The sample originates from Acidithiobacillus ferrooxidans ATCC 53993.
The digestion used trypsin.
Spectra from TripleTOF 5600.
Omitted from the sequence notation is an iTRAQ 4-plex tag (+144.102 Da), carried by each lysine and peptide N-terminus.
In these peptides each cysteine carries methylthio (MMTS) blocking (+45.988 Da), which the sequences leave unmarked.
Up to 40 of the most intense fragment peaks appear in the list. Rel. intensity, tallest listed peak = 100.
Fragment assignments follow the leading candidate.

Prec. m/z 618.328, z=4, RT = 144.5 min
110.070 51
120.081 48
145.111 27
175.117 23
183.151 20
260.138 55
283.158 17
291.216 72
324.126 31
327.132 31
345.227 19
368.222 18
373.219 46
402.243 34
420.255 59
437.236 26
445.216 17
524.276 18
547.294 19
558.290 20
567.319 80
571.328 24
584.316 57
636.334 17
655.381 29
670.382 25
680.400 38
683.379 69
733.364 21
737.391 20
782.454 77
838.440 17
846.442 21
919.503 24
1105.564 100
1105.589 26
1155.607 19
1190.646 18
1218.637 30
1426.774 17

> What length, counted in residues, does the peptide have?
The peptide is 20 residues long.

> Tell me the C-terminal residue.
Residue: lysine (K).

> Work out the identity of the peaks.
291.216 = y1 +K, 420.255 = y2 +E, 567.319 = y3 +F, 680.400 = y4 +L, 1105.589 = y8, 260.138 = b1 +D, 373.219 = b2 +L, 584.316 = b5 +PGG, 683.379 = b6 +V, 782.454 = b7 +V, 919.503 = b8 +H, 1105.564 = b10 +AD, 1218.637 = b11 +L, 846.442 = b15++, 402.243 = y2-H2O, 345.227 = a2, 655.381 = a6, 324.126 = int HAD, 547.294 = int PGGVVH, 110.070 = Imm-H, 120.081 = Imm-F

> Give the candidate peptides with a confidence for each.
1) DLPGGVVHADLFPDNVLFEK [firm]